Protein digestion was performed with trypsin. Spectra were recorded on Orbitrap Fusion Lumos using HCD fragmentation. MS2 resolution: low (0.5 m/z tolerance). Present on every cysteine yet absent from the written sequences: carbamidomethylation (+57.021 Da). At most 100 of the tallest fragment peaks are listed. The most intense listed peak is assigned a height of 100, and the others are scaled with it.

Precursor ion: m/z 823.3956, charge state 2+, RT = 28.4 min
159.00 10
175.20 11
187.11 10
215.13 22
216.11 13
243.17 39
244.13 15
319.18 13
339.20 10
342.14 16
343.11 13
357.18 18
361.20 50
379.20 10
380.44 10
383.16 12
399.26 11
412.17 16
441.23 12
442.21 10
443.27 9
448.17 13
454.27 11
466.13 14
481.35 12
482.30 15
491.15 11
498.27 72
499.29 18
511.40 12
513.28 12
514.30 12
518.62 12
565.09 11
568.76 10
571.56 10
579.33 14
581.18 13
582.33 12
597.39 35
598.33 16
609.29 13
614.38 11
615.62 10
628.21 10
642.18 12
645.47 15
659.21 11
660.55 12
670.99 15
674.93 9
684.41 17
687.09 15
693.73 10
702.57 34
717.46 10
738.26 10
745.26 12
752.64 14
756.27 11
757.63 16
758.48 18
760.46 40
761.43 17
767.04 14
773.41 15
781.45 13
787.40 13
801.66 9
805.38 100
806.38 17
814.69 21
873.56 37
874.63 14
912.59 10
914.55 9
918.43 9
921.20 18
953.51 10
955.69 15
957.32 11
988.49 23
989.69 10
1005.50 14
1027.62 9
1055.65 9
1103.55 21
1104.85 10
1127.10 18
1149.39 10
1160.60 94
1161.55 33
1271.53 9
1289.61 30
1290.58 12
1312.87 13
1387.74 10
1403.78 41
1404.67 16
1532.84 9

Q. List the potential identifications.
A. LENEGDDLYVHSVR
Probability: 0.99
Not ruled out: none found

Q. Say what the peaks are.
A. y10+ at 1160.60; y4+ at 498.27; y3+ at 361.20; y12+ at 1403.78; y6+ at 760.46; b2+ at 243.17; y7+ at 873.56; y5+ at 597.39; y12++ at 702.57; y10+ iso1 at 1161.55; y11+ at 1289.61; y8+ at 988.49; a2+ at 215.13; y9+ at 1103.55; prec-H2O++ at 814.69; b3+ at 357.18; y4+ iso1 at 499.29; y6+ iso1 at 761.43; y12+ iso1 at 1404.67; y5+ iso1 at 598.33; b7+ at 773.41; y11++ at 645.47; y7+ iso1 at 874.63; y5-H2O+ at 579.33; y13++ at 767.04; y11+ iso1 at 1290.58; b7-NH3+ at 756.27; y1+ at 175.20; b3-H2O+ at 339.20; y13+ at 1532.84

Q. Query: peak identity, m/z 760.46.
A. What appears at m/z 760.46 is y6+, namely the last 6 residues (YVHSVR), charge 1+.

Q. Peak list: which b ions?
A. b2, b3 and b7.

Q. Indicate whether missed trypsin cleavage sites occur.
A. No site was missed.

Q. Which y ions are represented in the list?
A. y1, y3, y4, y5, y6, y7, y8, y9, y10, y11, y12 and y13.